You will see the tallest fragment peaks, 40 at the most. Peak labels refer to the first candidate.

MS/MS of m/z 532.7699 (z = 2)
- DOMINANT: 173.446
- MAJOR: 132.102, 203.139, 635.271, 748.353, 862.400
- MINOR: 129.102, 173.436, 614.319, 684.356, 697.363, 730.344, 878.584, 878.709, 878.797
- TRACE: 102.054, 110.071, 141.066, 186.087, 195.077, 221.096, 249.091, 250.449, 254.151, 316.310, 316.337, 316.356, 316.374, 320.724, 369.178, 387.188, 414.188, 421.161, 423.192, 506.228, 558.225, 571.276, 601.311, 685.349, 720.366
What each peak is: 132.102: y1 +L, 203.139: y2 +A, 249.091: b2 +M(ox)T, 506.228: b4 +KE, 635.271: b5 +E, 748.353: b6 +L, 862.400: b7 +N, 571.276: b5-CH4SO, 684.356: b6-CH4SO, 730.344: b6-H2O, 423.192: b7-NH3++, 221.096: a2, 186.087: internal-NA, 369.178: internal-KEE-H2O, 387.188: internal-KEE, 102.054: E immonium
Best match: M(ox)TKEELNAL
Probability correct: 99%
Formula: C44H77N11O17S | Theoretical neutral mass: 1063.5220 Da | Matched intensity: 50% | Bonds covered: 6 of 8 | Taxon: Homo sapiens | Residues the ladder does not order: M1-T2, K3-E4

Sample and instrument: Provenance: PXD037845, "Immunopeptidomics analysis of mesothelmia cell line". Taxon: Homo sapiens. HLA class I immunopeptidome of a patient-derived epithelioid mesothelioma cell line, explored to find candidate tumor antigens (cancer testis antigens, endogenous retrovirus-derived and modified peptides) for vaccines. HLA-I peptides were immunoprecipitated from one cell line and fractionated into 10 pooled RP-HPLC fractions, each analysed by LC-MS/MS. Note that the peptides were measured with no protease digestion. The instrument in this experiment was Orbitrap Fusion.